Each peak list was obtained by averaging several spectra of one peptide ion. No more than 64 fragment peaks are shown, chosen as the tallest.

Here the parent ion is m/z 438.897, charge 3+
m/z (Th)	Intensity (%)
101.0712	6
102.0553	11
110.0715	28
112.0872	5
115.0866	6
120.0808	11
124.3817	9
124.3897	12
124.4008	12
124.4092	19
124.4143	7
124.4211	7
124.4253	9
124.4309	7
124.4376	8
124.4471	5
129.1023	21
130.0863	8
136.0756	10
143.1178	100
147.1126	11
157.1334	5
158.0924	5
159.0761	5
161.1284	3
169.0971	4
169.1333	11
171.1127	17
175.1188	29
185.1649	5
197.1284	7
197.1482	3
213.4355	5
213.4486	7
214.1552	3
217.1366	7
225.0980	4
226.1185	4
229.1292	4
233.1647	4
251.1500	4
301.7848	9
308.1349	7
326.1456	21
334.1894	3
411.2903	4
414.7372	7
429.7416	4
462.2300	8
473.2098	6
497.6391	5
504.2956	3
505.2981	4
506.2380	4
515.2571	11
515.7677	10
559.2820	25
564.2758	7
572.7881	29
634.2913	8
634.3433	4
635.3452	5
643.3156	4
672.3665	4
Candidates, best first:
1) GLNSDRIPGTER, 0.99
Calculated mass: 1313.6688 Da | Backbone bonds with an ion: 7 of 11
Peaks accounted for: 102.0553 Imm-E | 112.0872 Imm-R-NH3 | 143.1178 a2 | 158.0924 y1-NH3 | 171.1127 b2 | 175.1188 y1 | 414.7372 y7²⁺ | 462.2300 y4 | 473.2098 internal-NSDR | 515.7677 y9²⁺ | 559.2820 y5 | 564.2758 y10-NH3²⁺ | 572.7881 y10²⁺ | 643.3156 b6 | 672.3665 y6

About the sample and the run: Derived from Escherichia coli. The fragmentation method was HCD.